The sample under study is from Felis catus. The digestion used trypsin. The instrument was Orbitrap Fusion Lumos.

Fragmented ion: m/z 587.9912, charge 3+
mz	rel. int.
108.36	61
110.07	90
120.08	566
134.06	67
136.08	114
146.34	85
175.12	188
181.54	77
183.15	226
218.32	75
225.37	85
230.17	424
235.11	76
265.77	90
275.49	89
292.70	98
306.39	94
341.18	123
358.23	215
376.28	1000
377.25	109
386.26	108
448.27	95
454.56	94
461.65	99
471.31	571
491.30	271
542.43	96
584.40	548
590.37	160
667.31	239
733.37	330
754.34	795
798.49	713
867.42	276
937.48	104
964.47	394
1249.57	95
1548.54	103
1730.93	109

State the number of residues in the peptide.
Residue count: 13.

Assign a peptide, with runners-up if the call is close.
[TMT6plex]-QIIVDPLSFSEER (0.99)

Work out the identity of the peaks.
754.34,y(6)
798.49,b(5)
471.31,b(2)
120.08,imm(F)
584.40,b(3)
230.17,tag ion
964.47,y(8)
867.42,y(7)
667.31,y(5)
358.23,b(1)
175.12,y(1)
235.11,int. SF

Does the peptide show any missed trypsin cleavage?
Zero missed sites.

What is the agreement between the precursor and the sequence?
With a calculated m/z of 587.9910, the error comes to +0.3 ppm.

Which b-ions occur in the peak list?
b1, b2, b3 and b5.

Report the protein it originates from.
Catenin alpha 1 (CTNNA1, A0ABI7ZCV9), residues 310 to 322.